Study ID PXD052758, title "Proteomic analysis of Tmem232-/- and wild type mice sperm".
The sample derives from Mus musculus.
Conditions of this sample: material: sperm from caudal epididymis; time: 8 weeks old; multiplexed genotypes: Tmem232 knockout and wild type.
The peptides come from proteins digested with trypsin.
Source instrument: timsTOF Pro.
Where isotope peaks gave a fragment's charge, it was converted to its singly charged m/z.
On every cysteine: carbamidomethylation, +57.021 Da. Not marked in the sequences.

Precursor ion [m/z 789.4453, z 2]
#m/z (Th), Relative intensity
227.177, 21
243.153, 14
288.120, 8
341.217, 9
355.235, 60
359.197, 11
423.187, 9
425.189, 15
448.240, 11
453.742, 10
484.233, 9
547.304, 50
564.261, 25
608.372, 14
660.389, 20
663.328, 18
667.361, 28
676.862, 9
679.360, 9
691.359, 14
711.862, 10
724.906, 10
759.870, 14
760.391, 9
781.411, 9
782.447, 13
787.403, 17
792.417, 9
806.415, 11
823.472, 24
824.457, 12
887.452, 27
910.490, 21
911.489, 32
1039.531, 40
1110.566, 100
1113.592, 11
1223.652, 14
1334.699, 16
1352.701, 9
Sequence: ILQIAESYLVVSDK - near certain
Modified residues: none; Calculated mass: 1576.8712 Da; Intensity explained: 51%; Bonds covered: 8 of 13; Protein: Tubulin-specific chaperone D (Tbcd, Q8BYA0); Residues whose order the peaks leave open: S7-Y8, V11-K14
Marked peaks:
448.240 y4
547.304 y5
660.389 y6
910.490 y8
1039.531 y9
1110.566 y10
1223.652 y11
227.177 b2
355.235 b3
1334.699 y12-NH3
667.361 y12-H2O^2+
288.120 int(AES)